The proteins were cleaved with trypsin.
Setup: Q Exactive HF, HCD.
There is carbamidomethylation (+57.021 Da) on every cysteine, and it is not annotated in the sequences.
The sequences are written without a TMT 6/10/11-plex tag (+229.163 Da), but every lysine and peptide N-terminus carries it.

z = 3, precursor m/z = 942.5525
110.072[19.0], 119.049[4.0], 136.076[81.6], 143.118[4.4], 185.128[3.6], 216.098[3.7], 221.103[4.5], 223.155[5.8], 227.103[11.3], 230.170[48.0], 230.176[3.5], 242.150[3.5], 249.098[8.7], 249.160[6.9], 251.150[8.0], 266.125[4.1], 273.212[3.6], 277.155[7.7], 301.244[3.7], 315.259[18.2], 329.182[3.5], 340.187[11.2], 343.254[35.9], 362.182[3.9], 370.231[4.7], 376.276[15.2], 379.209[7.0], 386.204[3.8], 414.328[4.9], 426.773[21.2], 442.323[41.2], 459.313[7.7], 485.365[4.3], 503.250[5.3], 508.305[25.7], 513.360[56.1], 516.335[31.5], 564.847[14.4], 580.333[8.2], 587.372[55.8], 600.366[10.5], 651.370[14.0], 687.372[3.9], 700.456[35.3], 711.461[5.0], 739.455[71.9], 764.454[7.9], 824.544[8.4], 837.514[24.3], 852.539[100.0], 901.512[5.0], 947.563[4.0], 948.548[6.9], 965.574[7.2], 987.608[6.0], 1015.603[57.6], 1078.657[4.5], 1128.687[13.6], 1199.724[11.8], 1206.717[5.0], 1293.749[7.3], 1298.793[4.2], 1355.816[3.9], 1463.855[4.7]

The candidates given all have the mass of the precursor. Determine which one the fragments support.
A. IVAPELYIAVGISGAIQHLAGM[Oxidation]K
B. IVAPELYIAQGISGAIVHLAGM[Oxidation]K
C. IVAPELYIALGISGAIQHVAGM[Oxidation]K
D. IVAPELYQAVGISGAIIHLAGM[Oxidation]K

Chosen: A (IVAPELYIAVGISGAIQHLAGM[Oxidation]K).

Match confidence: 0.99
Peak assignments:
376.28 → y1
580.33 → y3
651.37 → y4
764.45 → y5
901.51 → y6
343.25 → b1
442.32 → b2
513.36 → b3
739.46 → b5
852.54 → b6
1015.60 → b7
1128.69 → b8
1199.72 → b9
1298.79 → b10
1355.82 → b11
459.31 → y2-CH4SO
516.34 → y3-CH4SO
587.37 → y4-CH4SO
700.46 → y5-CH4SO
837.51 → y6-CH4SO
965.57 → y7-CH4SO
1078.66 → y8-CH4SO
1206.72 → y10-CH4SO
1293.75 → y11-CH4SO
1463.86 → y13-CH4SO
315.26 → a1
414.33 → a2
485.37 → a3
711.46 → a5
824.54 → a6
987.61 → a7
185.13 → internal IA
216.10 → internal SGA
223.16 → internal HL-CO
227.10 → internal PE
242.15 → internal IQ
249.16 → internal LY-CO
251.15 → internal HL
266.13 → internal QH
277.16 → internal LY
329.18 → internal ISGA
340.19 → internal PEL
379.21 → internal IQH
503.25 → internal PELY
687.37 → internal PELYIA
110.07 → H immonium
136.08 → Y immonium
230.17 → tag ion